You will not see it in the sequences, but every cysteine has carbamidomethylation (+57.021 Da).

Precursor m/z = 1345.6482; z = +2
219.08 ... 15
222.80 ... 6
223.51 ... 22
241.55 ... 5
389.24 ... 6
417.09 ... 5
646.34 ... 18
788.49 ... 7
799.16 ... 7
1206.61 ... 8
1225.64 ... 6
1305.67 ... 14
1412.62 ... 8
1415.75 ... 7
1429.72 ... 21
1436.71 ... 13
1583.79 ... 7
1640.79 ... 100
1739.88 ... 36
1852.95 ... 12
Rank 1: SMVSSGTGMLVGFMVGDMDATVKELK (confidence 90%)
Mods: none; Mass error: -0.6 ppm; Matched intensity: 67%; From protein: Putative glyoxalase/bleomycin resistance protein/dioxygenase (NVIE_003830, A0A060HGV2); Residues: 85-110; Species: Nitrososphaera viennensis; Measured neutral mass: 2689.282 Da
Annotated peaks:
y15+ 1640.79
y16+ 1739.88
b2+ 219.08
y12+ 1305.67
y13+ 1436.71
y17+ 1852.95
y11+ 1206.61
y14+ 1583.79
y7+ 788.49
y3+ 389.24

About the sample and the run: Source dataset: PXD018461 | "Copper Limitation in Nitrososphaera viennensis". This sample is of Nitrososphaera viennensis EN76 origin. Enzymatic digestion was performed using trypsin. Instrument used: Q Exactive Plus. These are deconvoluted peaks, so an ion of higher charge, the precursor included, can appear at its 1+ m/z.